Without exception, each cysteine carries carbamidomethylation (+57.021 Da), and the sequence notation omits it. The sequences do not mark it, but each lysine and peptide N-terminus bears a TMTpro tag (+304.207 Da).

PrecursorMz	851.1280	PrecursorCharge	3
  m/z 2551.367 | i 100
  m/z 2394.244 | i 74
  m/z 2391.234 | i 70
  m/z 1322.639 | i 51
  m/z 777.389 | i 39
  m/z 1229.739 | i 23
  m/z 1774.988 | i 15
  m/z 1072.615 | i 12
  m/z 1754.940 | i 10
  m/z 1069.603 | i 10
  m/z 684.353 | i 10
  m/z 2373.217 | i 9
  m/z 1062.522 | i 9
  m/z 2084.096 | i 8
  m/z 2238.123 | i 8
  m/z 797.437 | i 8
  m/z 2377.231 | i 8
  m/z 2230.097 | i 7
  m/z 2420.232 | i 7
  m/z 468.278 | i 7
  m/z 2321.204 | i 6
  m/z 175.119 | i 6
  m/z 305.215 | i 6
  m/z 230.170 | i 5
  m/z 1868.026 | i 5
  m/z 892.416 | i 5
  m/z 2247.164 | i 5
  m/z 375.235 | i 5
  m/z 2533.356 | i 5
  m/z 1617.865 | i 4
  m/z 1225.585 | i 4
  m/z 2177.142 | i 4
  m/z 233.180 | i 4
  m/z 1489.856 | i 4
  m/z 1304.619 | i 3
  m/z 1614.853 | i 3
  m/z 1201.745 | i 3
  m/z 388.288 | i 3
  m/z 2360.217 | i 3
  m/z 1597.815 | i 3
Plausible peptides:
- YSEIKPYGLDWSELSR (confident)
Modifications: only the fixed ones
Elemental formula: C105[13C]14H181N23[15N]4O34
Calculated mass: 2550.3615 Da
Cleavages seen: 10 of 15
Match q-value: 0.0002
Protein: RCG46046 (Astn1, A6ID38)
Residues whose order the peaks leave open: S2-E3, G8-L9, W11-E13, L14-S15
Matched peaks: 175.119: y1, 375.235: y3, 777.389: y6, 892.416: y7, 1062.522: y9, 1225.585: y10, 1322.639: y11, 1754.940: y12, 1868.026: y13, 2084.096: y15, 468.278: b1, 684.353: b3, 797.437: b4, 1229.739: b5, 1489.856: b7, 1774.988: b10, 2177.142: b13, 1304.619: y11-H2O, 2360.217: b15-NH3, 1201.745: a5, 2551.367: prec, 305.215: cleaved tag

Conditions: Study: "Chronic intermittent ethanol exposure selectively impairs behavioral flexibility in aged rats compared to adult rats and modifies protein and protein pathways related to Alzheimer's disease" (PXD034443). The sample was sourced from Rattus norvegicus. Young adult (8 weeks) and aged (70 weeks) rats received ethanol or water by gavage every other day ten times, then were tested for spatial memory and behavioral flexibility. Hippocampal proteomes and phosphoproteomes were compared between ethanol- and water-treated rats within each age group using TMTpro multiplexing, with one plex per age group fractionated into many runs. Sample details: material: hippocampus; time: aged (70 weeks old at start); tmt mix: ethanol gavage and water gavage rats; fraction: 7. Protein digestion was performed with trypsin. Spectrometer: Q Exactive HF.